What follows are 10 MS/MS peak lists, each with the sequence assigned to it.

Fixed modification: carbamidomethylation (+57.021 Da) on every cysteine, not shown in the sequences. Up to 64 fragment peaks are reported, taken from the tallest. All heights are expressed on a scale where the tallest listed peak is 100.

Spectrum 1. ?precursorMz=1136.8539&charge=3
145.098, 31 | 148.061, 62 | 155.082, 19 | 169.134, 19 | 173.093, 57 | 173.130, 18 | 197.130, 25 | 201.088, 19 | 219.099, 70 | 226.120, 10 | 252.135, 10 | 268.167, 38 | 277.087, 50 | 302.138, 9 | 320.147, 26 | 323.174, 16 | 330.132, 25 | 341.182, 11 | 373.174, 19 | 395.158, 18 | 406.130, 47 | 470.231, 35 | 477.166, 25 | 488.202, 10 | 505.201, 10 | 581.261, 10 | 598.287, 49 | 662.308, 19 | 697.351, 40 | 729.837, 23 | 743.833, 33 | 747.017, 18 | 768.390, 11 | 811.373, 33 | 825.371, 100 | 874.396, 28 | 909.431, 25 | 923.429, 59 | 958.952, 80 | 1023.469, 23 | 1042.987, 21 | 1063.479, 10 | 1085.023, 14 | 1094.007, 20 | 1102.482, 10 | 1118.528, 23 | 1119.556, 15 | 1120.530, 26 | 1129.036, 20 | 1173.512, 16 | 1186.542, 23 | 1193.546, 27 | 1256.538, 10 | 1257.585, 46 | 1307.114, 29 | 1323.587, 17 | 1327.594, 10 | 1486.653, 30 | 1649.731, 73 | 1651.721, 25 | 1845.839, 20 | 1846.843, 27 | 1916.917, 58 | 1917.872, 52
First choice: LSGDDVGELHYHYYPVAPATAEQVM[+15.9949]EEATAE (prob. 99%)
Peak assignments: 145.10 -> internal-AT-CO, 148.06 -> y1, 155.08 -> internal-AT-H2O, 169.13 -> internal-PV-CO, 173.09 -> internal-AT, 173.13 -> a2, 197.13 -> internal-PV, 201.09 -> y2-H2O, 219.10 -> y2, 268.17 -> internal-PVA, 277.09 -> internal-M[+15.9949]E, 302.14 -> y3-H2O, 320.15 -> y3, 330.13 -> internal-DDV, 341.18 -> internal-APAT, 373.17 -> b4, 406.13 -> internal-M[+15.9949]EE, 477.17 -> internal-M[+15.9949]EEA, 488.20 -> b5, 505.20 -> internal-VM[+15.9949]EE, 598.29 -> internal-PATAEQ, 662.31 -> b12++, 743.83 -> b13++, 825.37 -> b14++, 923.43 -> b16++, 958.95 -> b17++, 1023.47 -> b10, 1042.99 -> b19++, 1129.04 -> b21++, 1186.54 -> b11, 1193.55 -> b22++, 1257.59 -> b23++, 1307.11 -> b24++, 1323.59 -> b12, 1486.65 -> b13, 1649.73 -> b14, 1845.84 -> b16, 1846.84 -> b16 isotope, 1916.92 -> b17

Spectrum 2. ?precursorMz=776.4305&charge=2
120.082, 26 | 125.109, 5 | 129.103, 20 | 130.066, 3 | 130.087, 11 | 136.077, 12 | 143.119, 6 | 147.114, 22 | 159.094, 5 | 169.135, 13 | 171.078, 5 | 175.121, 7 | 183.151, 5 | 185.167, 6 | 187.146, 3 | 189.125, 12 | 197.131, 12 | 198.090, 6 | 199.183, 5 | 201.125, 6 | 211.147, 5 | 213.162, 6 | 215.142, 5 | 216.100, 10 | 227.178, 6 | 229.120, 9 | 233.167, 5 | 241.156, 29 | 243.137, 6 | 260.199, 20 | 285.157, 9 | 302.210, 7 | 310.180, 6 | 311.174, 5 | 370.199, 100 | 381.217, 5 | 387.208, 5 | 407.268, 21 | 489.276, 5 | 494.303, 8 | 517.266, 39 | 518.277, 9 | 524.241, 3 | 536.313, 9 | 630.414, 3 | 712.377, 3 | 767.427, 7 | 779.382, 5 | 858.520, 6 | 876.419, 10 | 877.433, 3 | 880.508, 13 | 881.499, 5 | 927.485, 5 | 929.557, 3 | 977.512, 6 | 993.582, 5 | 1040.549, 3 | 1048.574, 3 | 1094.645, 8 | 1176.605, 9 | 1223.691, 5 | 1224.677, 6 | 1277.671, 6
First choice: QSLETICLLLAYK (prob. 99%)
Peak assignments: 129.10 -> y1-H2O, 130.09 -> y1-NH3, 136.08 -> Imm-Y, 147.11 -> y1, 198.09 -> b2-H2O, 216.10 -> b2, 310.18 -> y2, 311.17 -> b3-H2O, 381.22 -> y3, 387.21 -> internal-ICL, 494.30 -> y4, 767.43 -> precursor-H2O++, 880.51 -> y7, 993.58 -> y8, 1040.55 -> b9-H2O, 1094.65 -> y9, 1223.69 -> y10, 1224.68 -> b11-H2O

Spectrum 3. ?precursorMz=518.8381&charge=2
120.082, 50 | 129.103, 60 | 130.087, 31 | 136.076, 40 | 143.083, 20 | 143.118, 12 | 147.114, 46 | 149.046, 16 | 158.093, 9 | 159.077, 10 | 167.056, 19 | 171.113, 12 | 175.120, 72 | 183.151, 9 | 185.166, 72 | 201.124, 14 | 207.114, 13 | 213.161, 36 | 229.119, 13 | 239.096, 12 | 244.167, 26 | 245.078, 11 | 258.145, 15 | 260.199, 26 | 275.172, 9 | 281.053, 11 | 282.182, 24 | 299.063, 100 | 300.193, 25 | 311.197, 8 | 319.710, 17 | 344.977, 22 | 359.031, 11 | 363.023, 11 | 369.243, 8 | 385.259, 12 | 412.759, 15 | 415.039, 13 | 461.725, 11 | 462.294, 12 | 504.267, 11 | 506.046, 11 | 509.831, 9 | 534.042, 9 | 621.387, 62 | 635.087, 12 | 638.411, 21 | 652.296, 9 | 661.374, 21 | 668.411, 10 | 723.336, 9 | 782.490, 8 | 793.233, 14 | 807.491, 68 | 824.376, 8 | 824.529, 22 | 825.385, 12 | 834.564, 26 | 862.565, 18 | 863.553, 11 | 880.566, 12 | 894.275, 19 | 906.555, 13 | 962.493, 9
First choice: LVSVPRPIR (prob. 99%)
Peak assignments: 158.09 -> y1-NH3, 175.12 -> y1, 185.17 -> a2, 213.16 -> b2, 282.18 -> b3-H2O, 300.19 -> b3, 311.20 -> y5-NH3++, 319.71 -> y5++, 369.24 -> y6++, 385.26 -> y3, 412.76 -> y7++, 462.29 -> y8++, 509.83 -> precursor-H2O++, 621.39 -> y5-NH3, 638.41 -> y5, 807.49 -> y7-NH3, 834.56 -> a8, 862.57 -> b8, 906.56 -> y8-NH3

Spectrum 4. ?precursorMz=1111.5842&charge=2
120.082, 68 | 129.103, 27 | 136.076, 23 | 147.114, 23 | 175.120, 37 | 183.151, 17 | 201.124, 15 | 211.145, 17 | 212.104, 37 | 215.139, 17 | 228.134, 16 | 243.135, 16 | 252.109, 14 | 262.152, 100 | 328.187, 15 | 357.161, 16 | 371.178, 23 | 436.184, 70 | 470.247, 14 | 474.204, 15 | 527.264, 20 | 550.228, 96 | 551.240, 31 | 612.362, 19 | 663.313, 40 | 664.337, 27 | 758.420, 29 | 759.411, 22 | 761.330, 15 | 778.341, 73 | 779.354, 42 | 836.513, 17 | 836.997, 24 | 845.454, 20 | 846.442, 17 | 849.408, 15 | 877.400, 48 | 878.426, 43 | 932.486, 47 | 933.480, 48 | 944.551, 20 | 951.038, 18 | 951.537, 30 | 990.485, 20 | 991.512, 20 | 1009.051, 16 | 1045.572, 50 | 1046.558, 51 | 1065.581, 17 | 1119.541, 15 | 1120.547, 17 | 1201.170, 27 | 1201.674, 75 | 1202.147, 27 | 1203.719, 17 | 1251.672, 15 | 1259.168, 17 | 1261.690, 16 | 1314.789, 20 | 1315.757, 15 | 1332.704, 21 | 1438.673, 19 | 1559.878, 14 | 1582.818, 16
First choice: LPCVGLGTYAM[+15.9949]VATAIEQAIK (prob. 90%)
Peak assignments: 129.10 -> y1-H2O, 136.08 -> Imm-Y, 147.11 -> y1, 183.15 -> a2, 211.15 -> b2, 371.18 -> b3, 470.25 -> b4, 527.26 -> b5, 944.55 -> y9, 1261.69 -> y12, 1582.82 -> y15

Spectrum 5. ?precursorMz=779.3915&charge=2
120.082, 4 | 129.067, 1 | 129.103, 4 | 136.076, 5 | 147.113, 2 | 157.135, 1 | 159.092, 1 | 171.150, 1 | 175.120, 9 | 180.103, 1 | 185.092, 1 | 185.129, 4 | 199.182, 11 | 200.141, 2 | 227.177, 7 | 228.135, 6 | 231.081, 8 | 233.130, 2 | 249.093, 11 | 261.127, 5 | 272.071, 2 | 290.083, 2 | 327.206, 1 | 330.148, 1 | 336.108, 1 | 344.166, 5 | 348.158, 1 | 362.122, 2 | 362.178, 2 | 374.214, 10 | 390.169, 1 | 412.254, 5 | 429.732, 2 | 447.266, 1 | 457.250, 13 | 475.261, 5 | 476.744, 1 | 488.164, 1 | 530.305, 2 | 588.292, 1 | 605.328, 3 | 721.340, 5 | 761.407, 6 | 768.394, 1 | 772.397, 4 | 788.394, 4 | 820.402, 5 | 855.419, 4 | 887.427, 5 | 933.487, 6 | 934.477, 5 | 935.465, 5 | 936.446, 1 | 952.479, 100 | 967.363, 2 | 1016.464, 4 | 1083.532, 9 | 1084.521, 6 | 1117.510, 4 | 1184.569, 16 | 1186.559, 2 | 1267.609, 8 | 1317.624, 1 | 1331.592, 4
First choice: IIM[+15.9949]TMPSYTSLER (prob. 99%)
Peak assignments: 136.08 -> Imm-Y, 175.12 -> y1, 185.09 -> internal-PS, 199.18 -> a2, 227.18 -> b2, 231.08 -> internal-M[+15.9949]T-H2O, 249.09 -> internal-M[+15.9949]T, 261.13 -> internal-IM[+15.9949], 330.15 -> internal-TMP, 344.17 -> internal-IM[+15.9949]T-H2O, 348.16 -> internal-PSY, 362.18 -> internal-IM[+15.9949]T, 374.21 -> b3, 447.27 -> a4, 457.25 -> b4-H2O, 475.26 -> b4, 476.74 -> y8++, 588.29 -> b5-H2O, 605.33 -> y5, 768.39 -> y6, 855.42 -> y7, 934.48 -> y8-H2O, 952.48 -> y8, 1184.57 -> y10, 1267.61 -> y11-CH4SO

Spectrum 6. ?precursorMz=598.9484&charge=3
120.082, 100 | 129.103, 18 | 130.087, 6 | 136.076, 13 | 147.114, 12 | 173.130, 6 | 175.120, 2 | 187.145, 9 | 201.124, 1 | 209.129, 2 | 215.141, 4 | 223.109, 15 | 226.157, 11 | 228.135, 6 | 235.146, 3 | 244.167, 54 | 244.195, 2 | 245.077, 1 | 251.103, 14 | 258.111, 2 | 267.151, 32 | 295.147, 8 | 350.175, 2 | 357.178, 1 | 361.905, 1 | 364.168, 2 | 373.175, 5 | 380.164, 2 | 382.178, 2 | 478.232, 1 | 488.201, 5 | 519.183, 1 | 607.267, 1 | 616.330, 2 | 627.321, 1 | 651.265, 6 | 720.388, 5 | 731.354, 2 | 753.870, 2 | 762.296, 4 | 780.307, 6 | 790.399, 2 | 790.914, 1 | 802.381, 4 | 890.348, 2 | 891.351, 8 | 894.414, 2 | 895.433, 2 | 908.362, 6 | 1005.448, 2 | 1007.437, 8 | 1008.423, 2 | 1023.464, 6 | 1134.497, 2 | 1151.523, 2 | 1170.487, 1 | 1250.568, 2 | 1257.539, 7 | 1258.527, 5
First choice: FFSYVQEYDEKDPK (prob. 99%)
Peak assignments: 120.08 -> Imm-F, 129.10 -> y1-H2O, 130.09 -> y1-NH3, 136.08 -> Imm-Y, 147.11 -> y1, 223.11 -> internal-SY-CO, 226.16 -> y2-H2O, 228.14 -> internal-VQ, 235.15 -> y4-H2O++, 244.17 -> y2, 245.08 -> internal-DE, 251.10 -> internal-SY, 258.11 -> internal-QE, 267.15 -> a2, 295.15 -> b2, 357.18 -> y6-H2O++, 364.17 -> b3-H2O, 373.18 -> internal-DEK, 382.18 -> b3, 478.23 -> internal-SYVQ, 488.20 -> internal-DEKD, 616.33 -> y5, 731.35 -> y6, 894.41 -> y7, 1005.45 -> y8-H2O, 1023.46 -> y8, 1134.50 -> y9-NH3, 1151.52 -> y9, 1250.57 -> y10

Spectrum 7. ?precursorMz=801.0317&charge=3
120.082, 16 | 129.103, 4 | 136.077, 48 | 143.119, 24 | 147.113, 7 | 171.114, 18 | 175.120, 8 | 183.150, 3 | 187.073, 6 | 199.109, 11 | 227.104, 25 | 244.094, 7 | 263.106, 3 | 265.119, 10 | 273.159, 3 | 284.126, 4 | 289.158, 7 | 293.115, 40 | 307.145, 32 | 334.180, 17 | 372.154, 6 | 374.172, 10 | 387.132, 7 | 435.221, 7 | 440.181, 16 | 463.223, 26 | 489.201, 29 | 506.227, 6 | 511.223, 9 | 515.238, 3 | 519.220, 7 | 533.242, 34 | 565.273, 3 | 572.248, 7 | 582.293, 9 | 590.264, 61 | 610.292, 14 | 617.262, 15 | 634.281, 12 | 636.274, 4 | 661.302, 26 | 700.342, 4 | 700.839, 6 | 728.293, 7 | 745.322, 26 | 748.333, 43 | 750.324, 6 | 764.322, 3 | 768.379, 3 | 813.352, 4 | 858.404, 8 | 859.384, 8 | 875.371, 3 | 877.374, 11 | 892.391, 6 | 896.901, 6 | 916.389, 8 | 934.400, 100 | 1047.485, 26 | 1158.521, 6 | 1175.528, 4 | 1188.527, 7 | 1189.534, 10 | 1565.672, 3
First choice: AVYEFPEFDQQIGESAGPECK (prob. 99%)
Peak assignments: 120.08 -> Imm-F, 129.10 -> y1-H2O, 136.08 -> Imm-Y, 143.12 -> a2, 147.11 -> y1, 171.11 -> b2, 187.07 -> internal-GE, 199.11 -> internal-PE-CO, 227.10 -> internal-PE, 244.09 -> internal-DQ, 263.11 -> internal-FD, 265.12 -> internal-YE-CO, 284.13 -> internal-GPE, 293.12 -> internal-YE, 307.15 -> y2, 334.18 -> b3, 372.15 -> internal-DQQ, 374.17 -> internal-EFP, 440.18 -> internal-YEF, 463.22 -> b4, 489.20 -> internal-PEFD, 519.22 -> internal-FDQQ, 533.24 -> y4, 572.25 -> y5-H2O, 582.29 -> a5, 590.26 -> y5, 610.29 -> b5, 617.26 -> internal-PEFDQ, 661.30 -> y6, 745.32 -> internal-PEFDQQ, 748.33 -> y7, 877.37 -> y8, 916.39 -> y9-H2O, 934.40 -> y9, 1047.49 -> y10, 1158.52 -> y11-NH3

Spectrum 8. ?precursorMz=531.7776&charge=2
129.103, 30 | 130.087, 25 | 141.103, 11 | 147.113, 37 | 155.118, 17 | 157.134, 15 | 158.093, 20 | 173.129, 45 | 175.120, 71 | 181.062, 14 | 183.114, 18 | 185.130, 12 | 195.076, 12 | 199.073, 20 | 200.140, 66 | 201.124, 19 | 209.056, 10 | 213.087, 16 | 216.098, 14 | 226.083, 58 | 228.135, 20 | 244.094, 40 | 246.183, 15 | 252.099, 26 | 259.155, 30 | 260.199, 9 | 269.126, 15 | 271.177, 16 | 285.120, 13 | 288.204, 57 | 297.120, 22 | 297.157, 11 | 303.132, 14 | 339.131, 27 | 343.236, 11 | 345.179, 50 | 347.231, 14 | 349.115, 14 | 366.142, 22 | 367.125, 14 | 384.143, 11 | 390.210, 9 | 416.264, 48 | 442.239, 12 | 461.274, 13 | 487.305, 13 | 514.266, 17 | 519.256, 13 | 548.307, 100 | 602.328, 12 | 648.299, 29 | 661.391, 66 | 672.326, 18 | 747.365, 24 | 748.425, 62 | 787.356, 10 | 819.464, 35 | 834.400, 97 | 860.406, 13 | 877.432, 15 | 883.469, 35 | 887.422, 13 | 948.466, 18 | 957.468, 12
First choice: ENASLSNTVK (prob. 99%)
Peak assignments: 129.10 -> y1-H2O, 130.09 -> y1-NH3, 147.11 -> y1, 216.10 -> a2, 226.08 -> b2-H2O, 244.09 -> b2, 246.18 -> y2, 285.12 -> internal-SNT-H2O, 297.12 -> b3-H2O, 303.13 -> internal-SNT, 347.23 -> y3, 461.27 -> y4, 548.31 -> y5, 661.39 -> y6, 748.43 -> y7, 819.46 -> y8

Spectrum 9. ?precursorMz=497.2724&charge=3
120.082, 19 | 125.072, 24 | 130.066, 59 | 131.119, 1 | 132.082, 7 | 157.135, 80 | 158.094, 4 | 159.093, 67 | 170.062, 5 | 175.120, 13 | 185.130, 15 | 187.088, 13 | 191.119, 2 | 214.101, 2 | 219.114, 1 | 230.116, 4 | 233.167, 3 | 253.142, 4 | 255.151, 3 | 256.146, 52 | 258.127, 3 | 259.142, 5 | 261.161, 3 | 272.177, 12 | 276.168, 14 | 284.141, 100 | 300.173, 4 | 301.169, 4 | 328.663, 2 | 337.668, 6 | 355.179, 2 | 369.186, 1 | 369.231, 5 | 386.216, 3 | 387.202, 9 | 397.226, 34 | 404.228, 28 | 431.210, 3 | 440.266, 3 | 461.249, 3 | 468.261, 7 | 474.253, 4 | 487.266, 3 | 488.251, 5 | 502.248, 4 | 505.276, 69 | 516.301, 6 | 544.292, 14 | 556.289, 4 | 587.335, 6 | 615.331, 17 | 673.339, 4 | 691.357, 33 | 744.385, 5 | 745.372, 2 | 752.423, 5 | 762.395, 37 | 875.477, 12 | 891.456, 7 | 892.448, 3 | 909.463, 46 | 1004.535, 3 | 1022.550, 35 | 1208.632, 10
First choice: AIPWIFAWTQTR (prob. 99%)
Peak assignments: 120.08 -> Imm-F, 157.14 -> a2, 158.09 -> y1-NH3, 159.09 -> Imm-W, 175.12 -> y1, 185.13 -> b2, 191.12 -> internal-FA-CO, 219.11 -> internal-FA, 230.12 -> internal-TQ, 233.17 -> internal-IF-CO, 253.14 -> y4++, 256.15 -> internal-PW-CO, 258.13 -> internal-AW, 259.14 -> y2-NH3, 261.16 -> internal-IF, 272.18 -> internal-WI-CO, 276.17 -> y2, 284.14 -> internal-PW, 300.17 -> internal-WI, 337.67 -> y5-NH3++, 386.22 -> y3-H2O, 387.20 -> y3-NH3, 397.23 -> internal-IPW, 404.23 -> y3, 440.27 -> a4, 468.26 -> b4, 487.27 -> y4-H2O, 488.25 -> y4-NH3, 505.28 -> y4, 544.29 -> internal-PWIF, 615.33 -> internal-PWIFA, 691.36 -> y5, 744.39 -> y6-H2O, 745.37 -> y6-NH3, 762.40 -> y6, 891.46 -> y7-H2O, 909.46 -> y7, 1004.54 -> y8-H2O, 1022.55 -> y8, 1208.63 -> y9

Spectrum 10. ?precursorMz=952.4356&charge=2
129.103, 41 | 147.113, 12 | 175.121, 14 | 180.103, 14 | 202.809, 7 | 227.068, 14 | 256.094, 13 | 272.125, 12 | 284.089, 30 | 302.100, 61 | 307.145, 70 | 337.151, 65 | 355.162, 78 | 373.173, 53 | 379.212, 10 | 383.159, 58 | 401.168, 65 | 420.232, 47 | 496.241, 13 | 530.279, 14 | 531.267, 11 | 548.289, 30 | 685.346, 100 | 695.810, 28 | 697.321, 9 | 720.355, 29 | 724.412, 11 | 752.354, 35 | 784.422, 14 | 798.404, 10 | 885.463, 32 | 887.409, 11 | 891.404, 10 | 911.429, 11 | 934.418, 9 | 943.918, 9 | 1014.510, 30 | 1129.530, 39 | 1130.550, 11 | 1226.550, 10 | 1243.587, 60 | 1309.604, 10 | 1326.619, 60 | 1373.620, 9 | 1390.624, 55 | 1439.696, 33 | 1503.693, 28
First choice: EDGVIM[+15.9949]NDETVHQLCK (prob. 99%)
Peak assignments: 129.10 -> y1-H2O, 147.11 -> y1, 227.07 -> b2-H2O, 272.13 -> internal-DGV, 284.09 -> b3-H2O, 302.10 -> b3, 307.15 -> y2, 373.17 -> a4, 379.21 -> internal-HQL, 383.16 -> b4-H2O, 401.17 -> b4, 420.23 -> y3, 496.24 -> b5-H2O, 530.28 -> y4-H2O, 531.27 -> y4-NH3, 548.29 -> y4, 685.35 -> y5, 695.81 -> y11++, 720.36 -> y12-CH4SO++, 752.35 -> y12++, 784.42 -> y6, 885.46 -> y7, 943.92 -> precursor-NH3++, 1014.51 -> y8, 1129.53 -> y9, 1226.55 -> y10-NH3, 1243.59 -> y10, 1326.62 -> y11-CH4SO, 1390.62 -> y11, 1439.70 -> y12-CH4SO, 1503.69 -> y12

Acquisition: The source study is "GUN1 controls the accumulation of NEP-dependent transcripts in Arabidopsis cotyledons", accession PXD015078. organism=Arabidopsis thaliana. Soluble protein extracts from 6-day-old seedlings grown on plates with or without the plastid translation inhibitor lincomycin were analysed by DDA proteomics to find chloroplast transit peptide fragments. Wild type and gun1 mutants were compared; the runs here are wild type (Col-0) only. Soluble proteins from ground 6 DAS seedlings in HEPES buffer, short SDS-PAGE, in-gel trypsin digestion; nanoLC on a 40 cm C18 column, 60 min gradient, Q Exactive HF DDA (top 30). Protein cleavage by trypsin.